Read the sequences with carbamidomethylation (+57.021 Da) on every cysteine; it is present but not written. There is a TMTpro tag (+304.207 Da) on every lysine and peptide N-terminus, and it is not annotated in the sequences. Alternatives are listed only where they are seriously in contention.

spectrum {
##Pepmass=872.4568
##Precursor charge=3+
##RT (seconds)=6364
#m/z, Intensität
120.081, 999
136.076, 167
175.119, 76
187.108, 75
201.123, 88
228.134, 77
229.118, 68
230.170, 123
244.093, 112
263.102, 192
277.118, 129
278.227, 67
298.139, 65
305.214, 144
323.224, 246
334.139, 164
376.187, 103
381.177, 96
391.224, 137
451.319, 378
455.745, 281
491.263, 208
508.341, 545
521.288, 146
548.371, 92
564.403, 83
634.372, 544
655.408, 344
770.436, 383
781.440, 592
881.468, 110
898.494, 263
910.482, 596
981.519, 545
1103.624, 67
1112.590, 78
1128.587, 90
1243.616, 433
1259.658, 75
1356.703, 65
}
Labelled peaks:
mz,ion
120.08,imm F
910.48,b5
781.44,b4
981.52,b6
508.34,y2
634.37,b3
1243.62,b8
770.44,y4
451.32,y1
655.41,y3
898.49,y5
263.10,int. FD
334.14,int. AFD
521.29,b2
305.21,tag ion
277.12,int. FE
244.09,int. QD
881.47,y5-NH3
376.19,int. FDL
1128.59,b7
201.12,int. DL-CO
1112.59,y7
228.13,int. VQ
1259.66,y8
229.12,int. DL
1356.70,b9
Possible identities:
* SELFEAFDLFDVQDFGK (0.99)
Mods: only the fixed ones | Chemical formula: C110[13C]14H181N21[15N]4O36 | Mass error: +1.3 ppm | Cleavages seen: 14 of 16 | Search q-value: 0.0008 | Protein: Proto-oncogene vav (VAV1, P15498) | Species: Homo sapiens | Residues whose order the peaks leave open: S1-E2, D11-V12

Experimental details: organism=Homo sapiens. The peptides result from digestion with trypsin. Spectra were recorded on Orbitrap Exploris 480 using HCD fragmentation.